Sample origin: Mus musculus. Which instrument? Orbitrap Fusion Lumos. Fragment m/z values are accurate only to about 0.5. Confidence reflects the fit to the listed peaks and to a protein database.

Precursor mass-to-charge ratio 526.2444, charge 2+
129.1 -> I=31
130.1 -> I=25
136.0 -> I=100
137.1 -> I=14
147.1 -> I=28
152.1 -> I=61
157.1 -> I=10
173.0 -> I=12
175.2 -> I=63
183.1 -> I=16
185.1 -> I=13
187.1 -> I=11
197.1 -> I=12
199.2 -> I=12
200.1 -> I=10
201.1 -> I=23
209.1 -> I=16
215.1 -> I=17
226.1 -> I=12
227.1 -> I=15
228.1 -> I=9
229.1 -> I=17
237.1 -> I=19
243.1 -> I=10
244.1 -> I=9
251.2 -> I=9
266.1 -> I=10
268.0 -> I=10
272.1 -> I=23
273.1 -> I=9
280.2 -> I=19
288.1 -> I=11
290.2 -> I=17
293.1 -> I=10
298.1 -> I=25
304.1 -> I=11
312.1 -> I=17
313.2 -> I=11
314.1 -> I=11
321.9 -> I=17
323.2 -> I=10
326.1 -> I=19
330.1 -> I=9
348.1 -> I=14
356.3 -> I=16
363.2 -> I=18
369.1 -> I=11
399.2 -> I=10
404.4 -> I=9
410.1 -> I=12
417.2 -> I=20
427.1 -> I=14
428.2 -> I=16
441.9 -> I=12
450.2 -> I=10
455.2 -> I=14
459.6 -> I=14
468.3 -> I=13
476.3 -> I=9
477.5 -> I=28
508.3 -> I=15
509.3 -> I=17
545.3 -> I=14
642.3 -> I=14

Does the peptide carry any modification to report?
Yes. To report: phosphorylation on S3.

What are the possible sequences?
ELS(+79.97)PQLER
Probability correct: 0.99

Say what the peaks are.
157.1 y1-H2O
175.2 y1
215.1 a2
243.1 b2
304.1 y2
312.1 b3-H3PO4
410.1 b3
417.2 y3
545.3 y4
642.3 y5